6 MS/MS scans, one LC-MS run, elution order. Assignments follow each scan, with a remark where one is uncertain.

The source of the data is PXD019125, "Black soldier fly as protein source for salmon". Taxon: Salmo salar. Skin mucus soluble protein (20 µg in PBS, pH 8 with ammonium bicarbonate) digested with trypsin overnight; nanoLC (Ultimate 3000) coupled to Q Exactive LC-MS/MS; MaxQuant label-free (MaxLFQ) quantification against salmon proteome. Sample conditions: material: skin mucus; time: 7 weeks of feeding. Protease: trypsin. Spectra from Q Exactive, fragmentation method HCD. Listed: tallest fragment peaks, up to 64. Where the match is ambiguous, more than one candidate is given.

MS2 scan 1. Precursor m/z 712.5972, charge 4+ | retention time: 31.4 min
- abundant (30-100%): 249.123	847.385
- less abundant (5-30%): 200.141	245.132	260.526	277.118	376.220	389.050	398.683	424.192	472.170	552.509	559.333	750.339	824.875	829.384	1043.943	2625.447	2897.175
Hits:
  FELGKLMELHGEGGGSSAAKPSGDDTGAK at M+1	weak, 60%
Labelled peaks:
ion	m/z
y2-18	200.141
LM internal	245.132
a2	249.123
b2	277.118
y4	376.220
y9^2	424.192
PSGDD internal	472.170
y8	750.339
y19^2	824.875
y9-18	829.384
y9	847.385

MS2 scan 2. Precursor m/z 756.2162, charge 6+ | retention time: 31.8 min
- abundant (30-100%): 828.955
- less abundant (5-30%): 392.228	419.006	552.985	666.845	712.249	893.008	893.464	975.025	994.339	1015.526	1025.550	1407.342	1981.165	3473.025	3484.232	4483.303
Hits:
  TFNQVEIKPEMC[Carbamidomethyl]GHYLGEFSITYKPVKHGRPGIGATHSSR at M+3	weak, 50%
  TFN[Deamidated]QVEIKPEMC[Carbamidomethyl]GHYLGEFSITYKPVKHGRPGIGATHSSR at M+2	very weak, 5%
Deamidation and a 13C precursor both add about 1 Da.
Labelled peaks, assuming the first:
ion	m/z
y13^2	666.845
PEMC[Carbamidomethyl]GH internal	712.249
y16^2	828.955
y17^2	893.008

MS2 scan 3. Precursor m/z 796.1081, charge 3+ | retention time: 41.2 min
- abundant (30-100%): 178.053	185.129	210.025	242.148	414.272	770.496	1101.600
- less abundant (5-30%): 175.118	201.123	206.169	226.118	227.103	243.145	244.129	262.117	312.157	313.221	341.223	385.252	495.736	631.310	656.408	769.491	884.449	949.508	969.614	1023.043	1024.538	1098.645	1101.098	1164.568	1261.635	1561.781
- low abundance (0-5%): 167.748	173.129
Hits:
  AIGVSNFNKDQIESILNKPGLK at M+1	strong, 85%
Calculated mass: 2384.3064 Da
Order taken from the database: A1-I2, S5-I12, S14-I15, N17-K18, P19-K22
Labelled peaks:
ion	m/z
SI-28 internal	173.129
b2	185.129
SI internal	201.123
b3	242.148
NK internal	243.145
KD internal	244.129
NF internal	262.117
a4	313.221
b4	341.223
y7^2	385.252
y4	414.272
y6	656.408
y7	769.491
y7+i	770.496
y9	969.614
y18^2	1023.043
y10	1098.645
y20^2	1101.098
y20^2+i	1101.600

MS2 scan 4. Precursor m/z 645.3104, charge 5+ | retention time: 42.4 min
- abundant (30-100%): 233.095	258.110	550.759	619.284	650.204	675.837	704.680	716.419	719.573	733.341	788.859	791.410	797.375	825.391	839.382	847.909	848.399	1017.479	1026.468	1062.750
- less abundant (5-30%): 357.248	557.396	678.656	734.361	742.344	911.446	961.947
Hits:
  TMLVTHMQDLQEVTQDLHYENFRSER at M+2	strong, 85%
Calculated mass: 3219.5077 Da
Order taken from the database: T1-M2, L3-Q11, E12-V13, Y19-R26
Labelled peaks:
ion	m/z
b2	233.095
QE internal	258.110
y8^2	550.759
y9^2	619.284
y10^2	675.837
y11^2	733.341
y12-17^2	788.859
y12^2	797.375
y13-17^2	839.382
y13^2	847.909
y15^2	961.947
y16-17^2	1017.479

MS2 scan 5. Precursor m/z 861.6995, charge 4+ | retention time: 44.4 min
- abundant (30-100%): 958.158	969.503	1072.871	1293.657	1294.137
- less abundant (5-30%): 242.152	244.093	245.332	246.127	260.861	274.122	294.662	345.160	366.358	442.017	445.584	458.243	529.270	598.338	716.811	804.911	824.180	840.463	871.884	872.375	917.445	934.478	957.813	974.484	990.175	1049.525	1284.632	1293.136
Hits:
  LLAC[Carbamidomethyl]IASKPGQC[Carbamidomethyl]GRVDGYVLEGKELEFYLR at M+2	weak, 60%
Labelled peaks:
ion	m/z
LAC[Carbamidomethyl] internal	345.160
b4	458.243
y4	598.338
y6	840.463
y25^3	957.813
y7	969.503
y22-17^2	1284.632
y22^2	1293.136

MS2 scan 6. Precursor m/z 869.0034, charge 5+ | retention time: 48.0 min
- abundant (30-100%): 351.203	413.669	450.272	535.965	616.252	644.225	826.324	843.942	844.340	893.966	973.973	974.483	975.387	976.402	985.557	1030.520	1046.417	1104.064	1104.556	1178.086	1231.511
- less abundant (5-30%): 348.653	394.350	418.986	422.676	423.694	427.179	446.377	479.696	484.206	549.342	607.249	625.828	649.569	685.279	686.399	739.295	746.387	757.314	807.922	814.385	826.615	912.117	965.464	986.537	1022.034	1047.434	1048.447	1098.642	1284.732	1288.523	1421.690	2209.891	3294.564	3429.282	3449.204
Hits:
  HTGMGC[Carbamidomethyl]LSMANAGPNTNGSQFFIC[Carbamidomethyl]TANTDWLNGKHVVFGK at M+1	weak, 45%
  HTGMGC[Carbamidomethyl]LSMANAGPNTN[Deamidated]GSQFFIC[Carbamidomethyl]TANTDWLNGKHVVFGK	weak, 45%
Deamidation and a 13C precursor both add about 1 Da.
Labelled peaks, assuming the first:
ion	m/z
y3	351.203
b8-18^2	413.669
b8^2	422.676
b4	427.179
y4	450.272
b5	484.206
y5	549.342
b12-18^2	607.249
b12^2	616.252
b6	644.225
y6	686.399
b7-18	739.295
b7	757.314
y14^2	807.922
b8-18	826.324
b8	844.340
y16^2	893.966
y17-17^2	965.464
y17^2	973.973
y17^2+i	974.483
b9	975.387
y9	985.557
y18^2	1030.520
b10	1046.417
y10	1098.642
y19^2	1104.064
b12	1231.511
y11	1284.732
b13	1288.523
y30	3294.564